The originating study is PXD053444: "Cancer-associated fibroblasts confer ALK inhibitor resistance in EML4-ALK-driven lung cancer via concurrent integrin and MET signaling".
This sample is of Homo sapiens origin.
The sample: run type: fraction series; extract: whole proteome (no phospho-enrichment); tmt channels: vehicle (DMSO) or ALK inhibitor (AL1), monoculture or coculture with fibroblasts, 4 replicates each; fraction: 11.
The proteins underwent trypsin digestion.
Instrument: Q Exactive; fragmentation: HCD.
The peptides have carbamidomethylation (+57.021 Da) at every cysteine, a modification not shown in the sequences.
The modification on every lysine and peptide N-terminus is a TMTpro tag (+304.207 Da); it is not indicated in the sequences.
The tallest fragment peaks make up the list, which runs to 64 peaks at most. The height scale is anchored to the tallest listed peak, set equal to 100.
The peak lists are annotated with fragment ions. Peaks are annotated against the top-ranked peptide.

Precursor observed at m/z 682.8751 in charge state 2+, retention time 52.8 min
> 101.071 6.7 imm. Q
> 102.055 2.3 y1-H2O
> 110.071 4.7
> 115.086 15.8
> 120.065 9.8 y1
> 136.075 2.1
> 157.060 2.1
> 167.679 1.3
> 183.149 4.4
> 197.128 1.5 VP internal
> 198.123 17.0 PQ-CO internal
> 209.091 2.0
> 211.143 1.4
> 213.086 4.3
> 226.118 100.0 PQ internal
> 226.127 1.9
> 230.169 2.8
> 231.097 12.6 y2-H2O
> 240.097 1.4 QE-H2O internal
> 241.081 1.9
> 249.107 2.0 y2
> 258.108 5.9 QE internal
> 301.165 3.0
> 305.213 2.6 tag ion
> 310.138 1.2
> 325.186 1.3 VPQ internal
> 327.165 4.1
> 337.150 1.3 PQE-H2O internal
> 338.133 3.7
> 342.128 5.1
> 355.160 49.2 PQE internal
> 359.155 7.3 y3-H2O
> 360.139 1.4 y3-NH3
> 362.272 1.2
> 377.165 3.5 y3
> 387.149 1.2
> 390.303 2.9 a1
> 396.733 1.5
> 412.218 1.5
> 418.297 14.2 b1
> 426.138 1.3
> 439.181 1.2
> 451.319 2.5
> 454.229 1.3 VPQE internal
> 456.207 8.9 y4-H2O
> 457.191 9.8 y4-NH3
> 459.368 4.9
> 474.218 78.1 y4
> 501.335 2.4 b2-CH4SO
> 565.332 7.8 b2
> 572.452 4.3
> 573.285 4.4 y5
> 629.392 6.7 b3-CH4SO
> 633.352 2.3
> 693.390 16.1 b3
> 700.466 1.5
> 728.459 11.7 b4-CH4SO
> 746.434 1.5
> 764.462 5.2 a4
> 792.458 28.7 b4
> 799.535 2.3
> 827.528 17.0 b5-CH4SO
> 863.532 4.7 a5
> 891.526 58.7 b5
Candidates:
1. LM(ox)QVVPQET	99%
Modifications: oxidation on M2 | Error: +1.1 ppm | Intensity explained: 85% | Bonds covered: 8 of 8 | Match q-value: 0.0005 | Protein match: Large neutral amino acids transporter small subunit 1 (SLC7A5, Q01650) | Position in protein: 499-507 | Observed mass: 1363.736 Da | Stretches of unproven order: none